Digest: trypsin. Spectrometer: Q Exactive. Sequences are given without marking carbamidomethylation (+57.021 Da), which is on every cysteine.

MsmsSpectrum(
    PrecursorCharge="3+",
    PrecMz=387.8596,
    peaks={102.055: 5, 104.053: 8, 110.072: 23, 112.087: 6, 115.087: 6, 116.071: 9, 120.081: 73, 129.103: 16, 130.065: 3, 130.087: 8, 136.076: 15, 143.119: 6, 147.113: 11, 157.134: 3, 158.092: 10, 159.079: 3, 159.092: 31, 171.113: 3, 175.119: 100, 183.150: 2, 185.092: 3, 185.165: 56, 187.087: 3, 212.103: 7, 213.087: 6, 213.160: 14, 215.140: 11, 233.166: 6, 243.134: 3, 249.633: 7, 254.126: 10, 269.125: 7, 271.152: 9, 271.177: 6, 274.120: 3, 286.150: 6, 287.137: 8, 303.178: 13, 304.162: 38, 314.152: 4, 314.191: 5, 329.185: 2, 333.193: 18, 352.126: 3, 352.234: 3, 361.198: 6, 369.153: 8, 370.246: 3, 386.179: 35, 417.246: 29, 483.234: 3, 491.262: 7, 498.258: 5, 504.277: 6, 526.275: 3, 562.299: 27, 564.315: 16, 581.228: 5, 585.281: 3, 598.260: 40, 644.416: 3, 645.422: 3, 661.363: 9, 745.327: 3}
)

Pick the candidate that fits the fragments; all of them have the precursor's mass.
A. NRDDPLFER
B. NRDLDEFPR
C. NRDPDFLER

The answer is C. Matched b and y fragment ions: 7 for A, 3 for B and 9 for C.

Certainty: 99%
Labelled peaks:
175.119 → y1 +R
304.162 → y2 +E
417.246 → y3 +L
564.315 → y4 +F
271.152 → b2 +NR
386.179 → b3 +D
483.234 → b4 +P
598.260 → b5 +D
745.327 → b6 +F
158.092 → y1-NH3
286.150 → y2-H2O
287.137 → y2-NH3
254.126 → b2-NH3
369.153 → b3-NH3
581.228 → b5-NH3
185.092 → internal DP-CO
213.087 → internal DP
215.140 → internal LE-CO
243.134 → internal LE
102.055 → immonium E
112.087 → immonium R-NH3
120.081 → immonium F